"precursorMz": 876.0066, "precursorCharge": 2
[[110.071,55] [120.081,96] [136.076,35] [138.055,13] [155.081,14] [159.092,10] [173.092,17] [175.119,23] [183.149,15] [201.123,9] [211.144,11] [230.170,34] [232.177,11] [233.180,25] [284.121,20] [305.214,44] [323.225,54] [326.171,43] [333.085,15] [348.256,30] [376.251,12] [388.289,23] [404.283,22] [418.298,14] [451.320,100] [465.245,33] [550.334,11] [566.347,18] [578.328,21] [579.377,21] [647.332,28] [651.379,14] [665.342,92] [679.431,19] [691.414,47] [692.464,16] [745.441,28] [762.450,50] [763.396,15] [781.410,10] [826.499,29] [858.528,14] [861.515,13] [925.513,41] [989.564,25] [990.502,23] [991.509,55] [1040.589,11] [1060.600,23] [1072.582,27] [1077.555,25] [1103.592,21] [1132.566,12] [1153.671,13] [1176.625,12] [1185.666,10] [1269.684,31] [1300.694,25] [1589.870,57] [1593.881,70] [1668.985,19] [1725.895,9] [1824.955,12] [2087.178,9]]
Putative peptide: [TMTpro]-C[Carbamidomethyl]LLAYFLDK[TMTpro] (99%)
PTMs: a TMTpro tag on the N-terminus, carbamidomethylation on C1 and a TMTpro tag on K9 | Chemical formula: C70[13C]14H133N13[15N]4O20S | Precursor error: +0.1 ppm | Explained intensity: 37% | Precursor neutral mass: 1749.999 Da | Residues whose order the peaks leave open: none
Labelled peaks:
| m/z | ion |
|---|---|
| 120.081 | Imm-F |
| 136.076 | Imm-Y |
| 305.214 | whole tag |
| 451.320 | y_1 |
| 465.245 | b_1 |
| 550.334 | a_2 |
| 566.347 | y_2 |
| 578.328 | b_2 |
| 679.431 | y_3 |
| 691.414 | b_3 |
| 762.450 | b_4 |
| 826.499 | y_4 |
| 925.513 | b_5 |
| 989.564 | y_5 |
| 1060.600 | y_6 |
| 1072.582 | b_6 |
| 1185.666 | b_7 |
| 1300.694 | b_8 |

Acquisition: Source species: Rattus norvegicus. Recorded for this sample: material: hippocampus; time: aged (70 weeks old at start); tmt mix: ethanol gavage and water gavage rats; fraction: 24. The peptides come from proteins digested with trypsin. Instrument used: Q Exactive HF.